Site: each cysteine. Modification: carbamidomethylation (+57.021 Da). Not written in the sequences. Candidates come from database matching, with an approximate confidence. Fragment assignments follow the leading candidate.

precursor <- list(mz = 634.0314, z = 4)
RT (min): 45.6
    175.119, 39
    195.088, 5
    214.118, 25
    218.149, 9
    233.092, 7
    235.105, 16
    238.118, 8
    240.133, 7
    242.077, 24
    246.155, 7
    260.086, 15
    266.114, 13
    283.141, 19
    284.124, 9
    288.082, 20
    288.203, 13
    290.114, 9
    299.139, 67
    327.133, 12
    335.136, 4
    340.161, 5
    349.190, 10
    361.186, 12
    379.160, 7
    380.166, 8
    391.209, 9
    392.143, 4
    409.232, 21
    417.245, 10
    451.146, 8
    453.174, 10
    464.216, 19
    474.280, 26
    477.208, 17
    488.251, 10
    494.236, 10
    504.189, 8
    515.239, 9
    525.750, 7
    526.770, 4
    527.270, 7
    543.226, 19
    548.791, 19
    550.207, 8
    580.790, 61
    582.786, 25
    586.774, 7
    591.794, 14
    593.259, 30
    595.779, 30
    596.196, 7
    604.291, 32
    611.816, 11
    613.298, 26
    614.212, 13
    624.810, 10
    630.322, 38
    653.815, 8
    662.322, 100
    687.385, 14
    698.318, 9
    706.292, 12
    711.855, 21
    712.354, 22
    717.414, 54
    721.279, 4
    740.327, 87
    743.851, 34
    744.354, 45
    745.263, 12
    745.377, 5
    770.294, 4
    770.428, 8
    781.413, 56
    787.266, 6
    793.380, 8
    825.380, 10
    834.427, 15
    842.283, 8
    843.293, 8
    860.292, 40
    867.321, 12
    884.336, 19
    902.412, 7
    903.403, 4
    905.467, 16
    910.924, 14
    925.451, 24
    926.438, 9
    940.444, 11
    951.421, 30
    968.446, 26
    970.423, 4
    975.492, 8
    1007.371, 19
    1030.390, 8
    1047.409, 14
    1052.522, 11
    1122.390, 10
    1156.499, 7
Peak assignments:
175.119 y1
409.232 y3
781.413 y6
391.209 y6(2+)
975.492 y8
488.251 y8(2+)
580.790 y10(2+)
662.322 y11(2+)
743.851 y12(2+)
825.380 y13(2+)
910.924 y15(2+)
593.259 y20(4+)
327.133 b2
614.212 b5
770.294 b7
884.336 b8
1047.409 b9
717.414 y6-CH4SO
548.791 y10-CH4SO(2+)
630.322 y11-CH4SO(2+)
653.815 y11-NH3(2+)
711.855 y12-CH4SO(2+)
902.412 y15-NH3(2+)
596.196 b5-H2O
867.321 b8-NH3
1030.390 b9-NH3
299.139 a2
288.082 DGD internal
335.136 GNY internal
380.166 GQGH internal
451.146 YDGD internal
712.354 y12-CH4SO(2+) M+1
744.354 y12(2+) M+1
Plausible peptides:
#1 YYDGDVGNYYYGQGHPM(+15.99)KPHR [0.99]
Modified residues: oxidation on M17 | Formula: C114H153N31O34S | Error: +1.9 ppm | Bond coverage: 13 of 20 | Species: Homo sapiens | Neutral mass: 2532.096 Da

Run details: The sample material stems from Homo sapiens. Conditions of this sample: strain: LoVo. Which fragmentation method? HCD.